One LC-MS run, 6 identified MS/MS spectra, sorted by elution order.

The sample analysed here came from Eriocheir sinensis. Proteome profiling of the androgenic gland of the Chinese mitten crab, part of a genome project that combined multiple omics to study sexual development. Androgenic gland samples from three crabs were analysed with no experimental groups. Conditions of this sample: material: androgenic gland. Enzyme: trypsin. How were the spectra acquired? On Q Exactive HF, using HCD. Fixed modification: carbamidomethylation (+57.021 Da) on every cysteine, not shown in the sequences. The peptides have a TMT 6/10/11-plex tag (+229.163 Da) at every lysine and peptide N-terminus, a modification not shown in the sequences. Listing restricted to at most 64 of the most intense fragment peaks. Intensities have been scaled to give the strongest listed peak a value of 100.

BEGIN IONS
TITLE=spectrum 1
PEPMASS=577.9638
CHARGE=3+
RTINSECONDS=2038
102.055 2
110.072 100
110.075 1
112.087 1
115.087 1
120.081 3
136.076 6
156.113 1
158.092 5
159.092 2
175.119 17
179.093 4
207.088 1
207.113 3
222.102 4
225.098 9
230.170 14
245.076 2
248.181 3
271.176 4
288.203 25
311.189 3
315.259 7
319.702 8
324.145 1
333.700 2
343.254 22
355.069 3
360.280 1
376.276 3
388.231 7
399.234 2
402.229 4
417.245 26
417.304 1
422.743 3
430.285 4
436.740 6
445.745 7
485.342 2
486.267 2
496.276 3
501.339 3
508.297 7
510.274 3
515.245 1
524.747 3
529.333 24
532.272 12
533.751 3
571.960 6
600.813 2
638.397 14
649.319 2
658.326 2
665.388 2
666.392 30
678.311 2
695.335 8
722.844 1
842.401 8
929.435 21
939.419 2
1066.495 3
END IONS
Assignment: IWHHSFYN[Deamidated]ELR, 99%
Monoisotopic mass: 1730.8732 Da
Cleavages seen: 10 of 10
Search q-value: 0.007
Interpreted peaks:
ion	m/z
immonium E	102.055
immonium H	110.072
immonium R-NH3	112.087
immonium F	120.081
immonium Y	136.076
y_1-NH3	158.092
immonium W	159.092
y_1	175.119
int. HS-H2O	207.088
int. HS	225.098
intact tag	230.170
int. N[Deamidated]E	245.076
y_2-NH3	271.176
y_2	288.203
a_1	315.259
int. WH	324.145
b_3^2+	333.700
b_1	343.254
y_3-H2O	399.234
b_4^2+	402.229
y_3	417.245
b_5-H2O^2+	436.740
b_5^2+	445.745
a_2	501.339
b_6-H2O^2+	510.274
y_4-NH3	515.245
y_8-H2O^2+	524.747
b_2	529.333
y_4	532.272
y_8^2+	533.751
p-H2O^3+	571.960
b_7^2+	600.813
a_3	638.397
b_8-H2O^2+	649.319
b_8^2+	658.326
b_3	666.392
y_5-NH3	678.311
y_5	695.335
b_9^2+	722.844
y_6	842.401
y_7	929.435
y_8	1066.495

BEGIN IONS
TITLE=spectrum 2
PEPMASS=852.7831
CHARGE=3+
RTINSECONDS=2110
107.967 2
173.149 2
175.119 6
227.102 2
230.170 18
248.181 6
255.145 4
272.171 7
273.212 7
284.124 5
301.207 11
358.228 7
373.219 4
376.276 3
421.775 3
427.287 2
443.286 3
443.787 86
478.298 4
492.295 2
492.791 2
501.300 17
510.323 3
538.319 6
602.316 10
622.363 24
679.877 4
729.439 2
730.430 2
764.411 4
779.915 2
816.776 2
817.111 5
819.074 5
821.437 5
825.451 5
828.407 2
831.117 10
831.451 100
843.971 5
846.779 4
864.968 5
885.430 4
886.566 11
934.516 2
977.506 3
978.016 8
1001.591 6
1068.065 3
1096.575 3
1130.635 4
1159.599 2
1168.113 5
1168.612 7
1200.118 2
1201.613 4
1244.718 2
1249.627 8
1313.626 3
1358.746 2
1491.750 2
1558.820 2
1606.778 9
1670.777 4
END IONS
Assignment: AGPM[Oxidation]PEGLAEDIEN[Deamidated]GKVTPR, 98%
Monoisotopic mass: 2555.3307 Da
Cleavages seen: 14 of 19
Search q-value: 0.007
Interpreted peaks:
ion	m/z
y_1	175.119
int. PE	227.102
intact tag	230.170
y_2-NH3	255.145
y_2	272.171
a_1	273.212
int. PEG	284.124
b_1	301.207
b_2	358.228
y_3	373.219
a_3	427.287
y_6^2+	443.787
y_7-H2O^2+	492.295
y_7-NH3^2+	492.791
y_7^2+	501.300
b_4-CH4SO	538.319
b_4	602.316
y_9^2+	622.363
y_10^2+	679.877
b_6-CH4SO	764.411
y_12^2+	779.915
b_7-CH4SO	821.437
b_6	828.407
p-CH4SO^3+	831.451
p-H2O^3+	846.779
y_14^2+	864.968
b_7	885.430
y_6	886.566
b_8-CH4SO	934.516
y_16^2+	978.016
y_7	1001.591
y_8	1130.635
b_11-CH4SO	1249.627
b_11	1313.626
y_10	1358.746
b_13-CH4SO	1491.750
y_12	1558.820
b_14-CH4SO	1606.778
b_14	1670.777

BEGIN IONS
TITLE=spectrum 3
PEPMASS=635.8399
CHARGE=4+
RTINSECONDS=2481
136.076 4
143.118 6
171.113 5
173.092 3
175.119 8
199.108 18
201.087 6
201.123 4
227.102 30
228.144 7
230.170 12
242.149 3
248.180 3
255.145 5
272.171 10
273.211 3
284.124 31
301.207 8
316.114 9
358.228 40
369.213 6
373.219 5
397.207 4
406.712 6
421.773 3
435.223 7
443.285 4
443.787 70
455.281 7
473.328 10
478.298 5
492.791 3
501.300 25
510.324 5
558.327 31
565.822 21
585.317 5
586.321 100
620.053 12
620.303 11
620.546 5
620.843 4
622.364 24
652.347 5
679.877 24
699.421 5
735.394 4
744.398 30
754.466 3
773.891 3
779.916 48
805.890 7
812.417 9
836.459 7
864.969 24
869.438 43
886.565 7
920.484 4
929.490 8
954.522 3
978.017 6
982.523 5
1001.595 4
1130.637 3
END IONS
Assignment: AGPMPEGLAEDIEN[Deamidated]GKVTPR, 99%
Monoisotopic mass: 2539.3358 Da
Cleavages seen: 17 of 19
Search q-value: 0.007
Interpreted peaks:
ion	m/z
int. GL-CO	143.118
int. GL	171.113
int. AE-CO	173.092
y_1	175.119
int. TP	199.108
int. AE	201.087
int. VT	201.123
int. PE	227.102
intact tag	230.170
int. GLA	242.149
y_2-NH3	255.145
y_2	272.171
a_1	273.211
int. PEG	284.124
b_1	301.207
int. AED	316.114
b_2	358.228
y_3	373.219
int. PEGL	397.207
y_6^2+	443.787
b_3	455.281
y_7-NH3^2+	492.791
y_7^2+	501.300
a_4	558.327
y_8^2+	565.822
b_4	586.321
y_9^2+	622.364
y_16^3+	652.347
y_10^2+	679.877
y_11-H2O^2+	735.394
y_11^2+	744.398
y_12^2+	779.916
b_6	812.417
y_13^2+	836.459
y_14^2+	864.969
b_7	869.438
y_6	886.565
y_15-H2O^2+	920.484
y_15^2+	929.490
a_8	954.522
y_16^2+	978.017
b_8	982.523
y_7	1001.595
y_8	1130.637

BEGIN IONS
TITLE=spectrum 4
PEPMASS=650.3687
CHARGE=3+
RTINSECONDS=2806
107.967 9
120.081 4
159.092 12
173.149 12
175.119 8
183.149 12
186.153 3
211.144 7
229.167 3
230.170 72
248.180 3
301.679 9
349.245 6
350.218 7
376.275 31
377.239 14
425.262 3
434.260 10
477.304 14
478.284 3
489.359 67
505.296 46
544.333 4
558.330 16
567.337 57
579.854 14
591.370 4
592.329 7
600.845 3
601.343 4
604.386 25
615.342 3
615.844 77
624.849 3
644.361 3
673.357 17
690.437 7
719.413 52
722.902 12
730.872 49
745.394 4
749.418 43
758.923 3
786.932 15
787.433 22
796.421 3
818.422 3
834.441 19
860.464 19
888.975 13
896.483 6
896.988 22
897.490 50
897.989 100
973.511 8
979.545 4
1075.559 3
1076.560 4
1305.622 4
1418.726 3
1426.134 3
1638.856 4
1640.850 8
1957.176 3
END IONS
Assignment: FGAPFPIRN[Deamidated]DDIK, 99%
Monoisotopic mass: 1948.0824 Da
Cleavages seen: 9 of 12
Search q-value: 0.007
Interpreted peaks:
ion	m/z
immonium F	120.081
int. PI-CO	183.149
int. PI	211.144
intact tag	230.170
a_1	349.245
y_1	376.275
b_1	377.239
b_2	434.260
a_3	477.304
y_2	489.359
b_3	505.296
b_8^2+	558.330
y_8-NH3^2+	592.329
y_8^2+	600.845
y_3	604.386
b_9^2+	615.844
p-H2O^3+	644.361
b_10^2+	673.357
y_4	719.413
y_10^2+	722.902
b_11^2+	730.872
b_5	749.418
y_12^2+	786.932
y_12^2+ iso1	787.433
y_5	834.441
y_6-NH3	973.511

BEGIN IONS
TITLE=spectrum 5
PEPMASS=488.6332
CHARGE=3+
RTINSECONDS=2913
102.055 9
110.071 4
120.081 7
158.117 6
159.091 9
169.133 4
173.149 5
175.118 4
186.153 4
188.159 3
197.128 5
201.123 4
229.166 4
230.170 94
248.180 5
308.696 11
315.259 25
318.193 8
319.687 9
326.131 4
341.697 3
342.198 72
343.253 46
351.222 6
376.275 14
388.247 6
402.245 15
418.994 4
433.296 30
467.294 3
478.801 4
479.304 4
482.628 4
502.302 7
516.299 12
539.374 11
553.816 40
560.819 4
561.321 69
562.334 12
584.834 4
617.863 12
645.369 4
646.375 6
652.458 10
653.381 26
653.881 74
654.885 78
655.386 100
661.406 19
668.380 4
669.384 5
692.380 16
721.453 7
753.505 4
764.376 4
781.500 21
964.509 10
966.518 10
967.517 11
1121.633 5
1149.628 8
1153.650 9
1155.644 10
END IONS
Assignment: LPVLEVEGK and a sodium ion in place of a proton (+21.982 Da), position not fixed by the fragments, 90%
Interpreted peaks:
ion	m/z
immonium E	102.055
intact tag	230.170
a_1	315.259
y_4^2+	342.198
b_1	343.253
y_1	376.275
y_2	433.296
p-H2O^3+	482.628
b_3	539.374
y_8^2+	561.321
b_4	652.458
a_5	753.505
b_5	781.500
y_8	1121.633

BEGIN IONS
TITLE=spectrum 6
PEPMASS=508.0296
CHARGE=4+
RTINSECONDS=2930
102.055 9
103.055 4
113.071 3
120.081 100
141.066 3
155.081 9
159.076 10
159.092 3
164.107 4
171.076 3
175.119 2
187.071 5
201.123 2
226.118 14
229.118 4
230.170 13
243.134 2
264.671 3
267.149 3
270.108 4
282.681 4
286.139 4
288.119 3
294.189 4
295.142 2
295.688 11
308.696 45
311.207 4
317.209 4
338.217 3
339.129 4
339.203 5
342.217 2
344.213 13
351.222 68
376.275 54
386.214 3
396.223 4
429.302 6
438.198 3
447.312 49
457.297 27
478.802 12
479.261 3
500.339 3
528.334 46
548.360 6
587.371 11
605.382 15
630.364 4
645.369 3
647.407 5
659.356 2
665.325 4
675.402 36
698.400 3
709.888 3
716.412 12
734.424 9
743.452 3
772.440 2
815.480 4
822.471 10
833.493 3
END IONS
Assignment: NLAFFSTN[Deamidated]AVEGTAK, 85%
Monoisotopic mass: 2028.0934 Da
Cleavages seen: 11 of 14
Interpreted peaks:
ion	m/z
immonium E	102.055
immonium F	120.081
int. GT-H2O	141.066
int. GT	159.076
int. N[Deamidated]A	187.071
int. VE-CO	201.123
int. VE	229.118
intact tag	230.170
int. FF-CO	267.149
int. TN[Deamidated]A-H2O	270.108
int. N[Deamidated]AV	286.139
int. TN[Deamidated]A	288.119
y_4-H2O^2+	294.189
int. FF	295.142
b_1	344.213
y_1	376.275
a_2	429.302
y_2	447.312
b_2	457.297
int. LAFF	479.261
a_3	500.339
b_3	528.334
y_3	548.360
y_4-H2O	587.371
y_4	605.382
a_4	647.407
b_4	675.402
y_5-H2O	716.412
y_5	734.424
y_6-H2O	815.480
b_5	822.471
y_6	833.493